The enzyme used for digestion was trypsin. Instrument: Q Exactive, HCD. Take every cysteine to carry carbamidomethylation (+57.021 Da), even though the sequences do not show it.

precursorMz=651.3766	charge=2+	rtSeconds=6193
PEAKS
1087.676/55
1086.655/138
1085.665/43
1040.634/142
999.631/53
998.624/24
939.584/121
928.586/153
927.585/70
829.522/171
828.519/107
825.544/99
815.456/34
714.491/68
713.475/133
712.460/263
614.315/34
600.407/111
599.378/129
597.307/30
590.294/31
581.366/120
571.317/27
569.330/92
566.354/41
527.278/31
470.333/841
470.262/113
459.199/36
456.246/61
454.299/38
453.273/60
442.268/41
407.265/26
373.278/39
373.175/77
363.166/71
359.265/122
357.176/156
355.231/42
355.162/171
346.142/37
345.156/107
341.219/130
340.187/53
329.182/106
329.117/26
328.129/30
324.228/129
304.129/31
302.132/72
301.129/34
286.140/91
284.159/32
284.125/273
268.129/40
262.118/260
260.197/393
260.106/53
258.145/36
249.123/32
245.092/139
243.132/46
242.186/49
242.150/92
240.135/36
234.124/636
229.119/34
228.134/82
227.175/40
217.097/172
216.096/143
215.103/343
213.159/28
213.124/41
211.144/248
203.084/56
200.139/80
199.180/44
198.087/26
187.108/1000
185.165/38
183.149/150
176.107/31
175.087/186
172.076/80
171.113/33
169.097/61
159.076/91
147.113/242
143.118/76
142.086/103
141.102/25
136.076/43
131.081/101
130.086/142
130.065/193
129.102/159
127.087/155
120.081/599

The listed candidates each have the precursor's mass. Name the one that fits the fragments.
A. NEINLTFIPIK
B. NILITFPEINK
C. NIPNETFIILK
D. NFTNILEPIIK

D fits best.

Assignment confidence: 99%
Annotation: y1 (147.113); y2 (260.197); y3 (373.278); y4 (470.333); y5 (599.378); y6 (712.460); y7 (825.544); y8 (939.584); y9 (1040.634); b2 (262.118); b3 (363.166); b5 (590.294); y1-H2O (129.102); y1-NH3 (130.086); y2-H2O (242.186); y5-H2O (581.366); b2-NH3 (245.092); b3-H2O (345.156); b3-NH3 (346.142); b4-H2O (459.199); a2 (234.124); int(PII) (324.228); int(TNI) (329.182); int(LEP) (340.187); int(NIL) (341.219); int(TNIL) (442.268); int(ILEP) (453.273); int(NILE) (470.262); imm. F (120.081)